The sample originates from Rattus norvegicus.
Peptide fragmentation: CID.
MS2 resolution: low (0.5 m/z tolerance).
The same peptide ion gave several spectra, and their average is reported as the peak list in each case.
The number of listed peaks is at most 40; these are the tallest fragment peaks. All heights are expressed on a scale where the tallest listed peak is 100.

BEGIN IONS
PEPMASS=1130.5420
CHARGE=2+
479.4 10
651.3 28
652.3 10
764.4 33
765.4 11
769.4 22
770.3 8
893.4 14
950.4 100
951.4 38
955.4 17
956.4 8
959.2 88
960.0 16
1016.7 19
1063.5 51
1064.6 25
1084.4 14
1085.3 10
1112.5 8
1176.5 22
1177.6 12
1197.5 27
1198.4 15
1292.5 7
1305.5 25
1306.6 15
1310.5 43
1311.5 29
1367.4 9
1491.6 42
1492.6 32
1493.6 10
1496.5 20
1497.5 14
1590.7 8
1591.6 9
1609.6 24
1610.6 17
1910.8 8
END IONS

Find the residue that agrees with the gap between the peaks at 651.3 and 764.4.
Gap: 113.1 | Match: leucine or isoleucine (L/I) | Residue mass: 113.1

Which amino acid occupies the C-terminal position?
Lysine, symbol K.

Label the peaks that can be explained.
mz,ion
950.4,y10
959.2,y18²⁺
1063.5,y11
1310.5,b11
1491.6,y14
951.4,y10 13C
764.4,y8
1492.6,y14 13C
1311.5,b11 13C
651.3,y7
1197.5,b10
1064.6,y11 13C
1305.5,y13
1609.6,b14
769.4,b7
1176.5,y12
1496.5,b13
1016.7,y19²⁺
955.4,b8
1610.6,b14 13C
1306.6,y13 13C
1198.4,b10 13C
1497.5,b13 13C
893.4,y9
1084.4,b9
1177.6,y12 13C
765.4,y8 13C
1085.3,b9 13C
479.4,y5
1367.4,b12
1591.6,b14-H2O
956.4,b8 13C
1590.7,y15
770.3,b7 13C
1292.5,b11-H2O

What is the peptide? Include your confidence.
{"DLDPNDVWEILGELGDGAFGK": "99%"}

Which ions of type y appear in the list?
y5, y7, y8, y9, y10, y11, y12, y13, y14, y15, y18 and y19.

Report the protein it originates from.
Serine/threonine-protein kinase 10 (Stk10, E9PTG8), residues 29 to 49.

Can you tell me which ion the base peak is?
Peak m/z 950.4 -> y10: the last 10 residues (GELGDGAFGK), charge 1+.

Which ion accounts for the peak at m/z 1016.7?
Identity of m/z 1016.7: y19²⁺ - the last 19 residues (DPNDVWEILGELGDGAFGK), charge 2+.